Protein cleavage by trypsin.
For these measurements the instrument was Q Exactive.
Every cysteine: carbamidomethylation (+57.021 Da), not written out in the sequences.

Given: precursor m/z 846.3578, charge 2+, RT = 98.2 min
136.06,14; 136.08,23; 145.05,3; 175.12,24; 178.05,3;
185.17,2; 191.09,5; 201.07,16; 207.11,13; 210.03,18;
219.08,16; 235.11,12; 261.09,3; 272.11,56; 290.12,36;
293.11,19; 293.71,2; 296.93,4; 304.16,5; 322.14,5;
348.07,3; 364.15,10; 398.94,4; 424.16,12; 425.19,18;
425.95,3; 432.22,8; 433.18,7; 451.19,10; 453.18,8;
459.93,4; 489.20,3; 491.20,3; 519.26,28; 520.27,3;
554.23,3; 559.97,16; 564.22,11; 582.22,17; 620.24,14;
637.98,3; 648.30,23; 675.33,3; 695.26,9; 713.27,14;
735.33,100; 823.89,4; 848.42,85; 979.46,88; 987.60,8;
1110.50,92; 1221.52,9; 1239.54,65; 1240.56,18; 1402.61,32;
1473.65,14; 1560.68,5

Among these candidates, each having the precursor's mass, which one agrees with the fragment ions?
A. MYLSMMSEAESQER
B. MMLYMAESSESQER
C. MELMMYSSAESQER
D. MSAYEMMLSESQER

D, peptide MSAYEMMLSESQER.

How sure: 99%
Explained peaks:
175.12 → y1
304.16 → y2
432.22 → y3
519.26 → y4
648.30 → y5
735.33 → y6
848.42 → y7
979.46 → y8
1110.50 → y9
1239.54 → y10
1402.61 → y11
1473.65 → y12
1560.68 → y13
219.08 → b2
290.12 → b3
453.18 → b4
582.22 → b5
713.27 → b6
1221.52 → y10-H2O
201.07 → b2-H2O
272.11 → b3-H2O
564.22 → b5-H2O
695.26 → b6-H2O
191.09 → a2
425.19 → a4
554.23 → a5
207.11 → internal AY-CO
235.11 → internal AY
261.09 → internal EM
293.11 → internal YE
322.14 → internal SAY
364.15 → internal AYE
424.16 → internal YEM
451.19 → internal SAYE
136.08 → immonium Y